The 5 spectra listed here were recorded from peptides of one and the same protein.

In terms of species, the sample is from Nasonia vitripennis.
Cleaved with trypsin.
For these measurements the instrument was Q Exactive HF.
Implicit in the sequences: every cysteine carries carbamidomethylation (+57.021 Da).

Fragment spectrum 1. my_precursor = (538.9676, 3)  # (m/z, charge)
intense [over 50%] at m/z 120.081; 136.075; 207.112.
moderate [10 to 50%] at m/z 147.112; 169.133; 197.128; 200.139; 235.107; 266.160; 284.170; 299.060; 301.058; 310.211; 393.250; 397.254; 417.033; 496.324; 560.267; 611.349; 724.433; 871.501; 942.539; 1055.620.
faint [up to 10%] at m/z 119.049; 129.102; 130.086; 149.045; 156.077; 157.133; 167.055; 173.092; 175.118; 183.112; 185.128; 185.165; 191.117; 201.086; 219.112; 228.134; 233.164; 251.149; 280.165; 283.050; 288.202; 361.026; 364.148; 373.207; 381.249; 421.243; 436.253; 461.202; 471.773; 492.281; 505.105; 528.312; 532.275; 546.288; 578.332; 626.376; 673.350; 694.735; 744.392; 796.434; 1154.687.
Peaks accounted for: 147.112 y1+ +K, 284.170 y2+ +H, 397.254 y3+ +L, 496.324 y4+ +V, 611.349 y5+ +D, 724.433 y6+ +L, 871.501 y7+ +F, 436.253 y7++, 942.539 y8+ +A, 471.773 y8++, 1055.620 y9+ +I, 528.312 y9++, 1154.687 y10+ +V, 626.376 y11++ +P, 235.107 b2+ +YA, 364.148 b3+ +E, 461.202 b4+ +P, 560.267 b5+ +V, 673.350 b6+ +I, 744.392 b7+ +A, 129.102 y1-H2O+, 130.086 y1-NH3+, 266.160 y2-H2O+, 207.112 a2+, 532.275 a5+, 157.133 IA-CO internal, 169.133 PV-CO internal, 173.092 AE-CO internal, 185.128 IA internal, 191.117 AF-CO internal, 197.128 PV internal, 201.086 AE internal, 219.112 AF internal, 251.149 LH internal, 310.211 PVI internal, 381.249 PVIA internal, 120.081 Imm-F, 136.075 Imm-Y
Assignment: YAEPVIAFLDVLHK
Confidence: confident

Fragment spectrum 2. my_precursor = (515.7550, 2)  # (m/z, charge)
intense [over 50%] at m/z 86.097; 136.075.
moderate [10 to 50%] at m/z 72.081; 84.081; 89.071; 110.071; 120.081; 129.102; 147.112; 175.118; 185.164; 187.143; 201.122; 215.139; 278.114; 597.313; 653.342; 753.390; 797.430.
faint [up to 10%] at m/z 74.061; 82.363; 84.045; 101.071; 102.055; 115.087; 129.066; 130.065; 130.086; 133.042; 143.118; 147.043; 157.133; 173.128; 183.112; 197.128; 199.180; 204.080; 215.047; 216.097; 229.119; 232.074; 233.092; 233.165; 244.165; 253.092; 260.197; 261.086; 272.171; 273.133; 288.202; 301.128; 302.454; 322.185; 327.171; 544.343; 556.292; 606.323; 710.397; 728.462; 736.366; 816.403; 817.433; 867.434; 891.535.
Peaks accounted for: 147.112 y1+ +K, 260.197 y2+ +L, 606.323 y5+ +TNM, 753.390 y6+ +F, 867.434 y7+ +N, 278.114 b2+ +YN, 129.102 y1-H2O+, 130.086 y1-NH3+, 736.366 y6-NH3+, 261.086 b2-NH3+, 74.061 Imm-T, 84.081 Imm-K-NH3, 86.097 Imm-L/I, 120.081 Imm-F, 136.075 Imm-Y
Assignment: YNFTNMLK
Confidence: confident

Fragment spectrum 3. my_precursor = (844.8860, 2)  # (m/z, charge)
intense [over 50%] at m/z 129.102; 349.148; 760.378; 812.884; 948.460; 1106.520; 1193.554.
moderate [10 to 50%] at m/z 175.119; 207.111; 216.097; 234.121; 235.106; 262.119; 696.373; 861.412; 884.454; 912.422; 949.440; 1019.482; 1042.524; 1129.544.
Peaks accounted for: 175.119 y1+ +R, 760.378 y6+, 861.412 y7+ +T, 948.460 y8+ +S, 1019.482 y9+ +A, 1106.520 y10+ +S, 1193.554 y11+ +S, 235.106 b2+ +SF, 349.148 b3+ +N, 696.373 y6-CH4SO+, 884.454 y8-CH4SO+, 1042.524 y10-CH4SO+, 207.111 a2+, 812.884 parent-CH4SO++, 234.121 FN-CO internal, 262.119 FN internal
Assignment: SFNFSSASTPNM[Oxidation]VQR
Confidence: confident

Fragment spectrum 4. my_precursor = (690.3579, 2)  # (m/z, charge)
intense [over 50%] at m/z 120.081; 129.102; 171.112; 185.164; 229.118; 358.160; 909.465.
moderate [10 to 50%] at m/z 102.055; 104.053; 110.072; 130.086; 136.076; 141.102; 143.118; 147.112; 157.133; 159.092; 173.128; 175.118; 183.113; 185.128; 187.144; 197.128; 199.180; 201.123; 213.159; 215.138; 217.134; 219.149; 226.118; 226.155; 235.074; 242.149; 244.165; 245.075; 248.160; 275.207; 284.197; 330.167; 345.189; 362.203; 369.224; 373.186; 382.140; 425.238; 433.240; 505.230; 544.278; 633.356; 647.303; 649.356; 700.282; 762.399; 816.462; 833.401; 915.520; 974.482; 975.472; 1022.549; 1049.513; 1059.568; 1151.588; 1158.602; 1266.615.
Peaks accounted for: 147.112 y1+ +K, 248.160 y2+ +T, 362.203 y3+ +N, 433.240 y4+ +A, 633.356 y6+ +SI, 762.399 y7+ +E, 909.465 y8+ +F, 1022.549 y9+ +L, 1151.588 y10+ +E, 1266.615 y11+ +D, 229.118 b2+ +ID, 358.160 b3+ +E, 129.102 y1-H2O+, 130.086 y1-NH3+, 373.186 y7-NH3++, 201.123 a2+, 330.167 a3+, 157.133 IA-CO internal, 185.128 IA internal, 245.075 DE internal, 505.230 DELF internal, 102.055 Imm-E, 120.081 Imm-F
Assignment: IDELFESIANTK
Confidence: confident

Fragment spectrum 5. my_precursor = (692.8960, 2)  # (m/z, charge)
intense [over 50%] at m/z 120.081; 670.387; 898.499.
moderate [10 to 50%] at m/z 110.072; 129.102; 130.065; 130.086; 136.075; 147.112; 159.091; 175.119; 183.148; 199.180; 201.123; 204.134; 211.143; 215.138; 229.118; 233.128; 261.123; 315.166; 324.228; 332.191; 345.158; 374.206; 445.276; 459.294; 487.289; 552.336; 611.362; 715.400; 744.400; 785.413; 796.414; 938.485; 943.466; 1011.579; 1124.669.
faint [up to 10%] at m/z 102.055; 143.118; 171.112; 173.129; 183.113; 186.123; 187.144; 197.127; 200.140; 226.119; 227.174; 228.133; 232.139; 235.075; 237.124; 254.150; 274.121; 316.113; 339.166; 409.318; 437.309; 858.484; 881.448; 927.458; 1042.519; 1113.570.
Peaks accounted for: 147.112 y1+ +K, 204.134 y2+ +G, 332.191 y3+ +Q, 445.276 y4+ +L, 670.387 y6+ +PQ, 785.413 y7+ +D, 898.499 y8+ +I, 1011.579 y9+ +L, 1124.669 y10+ +L, 611.362 y11++ +P, 261.123 b2+ +YP, 374.206 b3+ +L, 487.289 b4+ +L, 715.400 b6+ +ID, 129.102 y1-H2O+, 130.086 y1-NH3+, 186.123 y2-H2O+, 315.166 y3-NH3+, 233.128 a2+, 459.294 a4+, 183.148 PL-CO internal, 199.180 LL-CO internal, 201.123 ID-CO internal, 211.143 PL internal, 226.119 PQ internal, 227.174 LL internal, 229.118 ID internal, 324.228 PLL internal, 437.309 PLLI internal, 552.336 PLLID internal, 136.075 Imm-Y
Assignment: YPLLIDPQLQGK
Confidence: confident

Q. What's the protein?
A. AAA+ ATPase domain-containing protein (A0A7M7H7B5).